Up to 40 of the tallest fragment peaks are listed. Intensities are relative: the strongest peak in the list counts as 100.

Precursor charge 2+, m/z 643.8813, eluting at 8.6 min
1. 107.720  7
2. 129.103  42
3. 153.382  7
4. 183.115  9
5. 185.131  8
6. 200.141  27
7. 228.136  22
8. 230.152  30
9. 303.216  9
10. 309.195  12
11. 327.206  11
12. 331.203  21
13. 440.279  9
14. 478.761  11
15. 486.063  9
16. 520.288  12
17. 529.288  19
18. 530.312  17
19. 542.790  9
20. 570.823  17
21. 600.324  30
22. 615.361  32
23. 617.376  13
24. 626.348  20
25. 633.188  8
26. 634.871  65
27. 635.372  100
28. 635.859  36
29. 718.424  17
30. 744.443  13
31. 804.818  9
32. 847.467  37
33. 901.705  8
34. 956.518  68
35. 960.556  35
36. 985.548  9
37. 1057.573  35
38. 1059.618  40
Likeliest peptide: QVVLETGKERK, 0.99
Precursor mass error: +9.8 ppm; Matched intensity: 54%; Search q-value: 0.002; Order not shown by the fragments: Q1-V2, G7-E9
Explained peaks: [(303.216, "y2+"), (617.376, "y5+"), (309.195, "y5++"), (718.424, "y6+"), (847.467, "y7+"), (960.556, "y8+"), (1059.618, "y9+"), (530.312, "y9++"), (228.136, "b2+"), (327.206, "b3+"), (440.279, "b4+"), (570.823, "b10++"), (129.103, "y1-H2O+"), (200.141, "a2+"), (634.871, "precursor-H2O++"), (635.372, "precursor-NH3++")]

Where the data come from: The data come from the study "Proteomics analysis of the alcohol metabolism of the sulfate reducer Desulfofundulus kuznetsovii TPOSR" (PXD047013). The sample derives from Desulfofundulus sp. TPOSR. Experimental condition: strain: TPOSR (DSM 110707); genome: GCF_011393055.1; material: cells; treatment: methanol (20 mM) as electron donor; time: mid-exponential phase. The enzyme used for digestion was trypsin. Instrument: Orbitrap Exploris 480; fragmentation: HCD.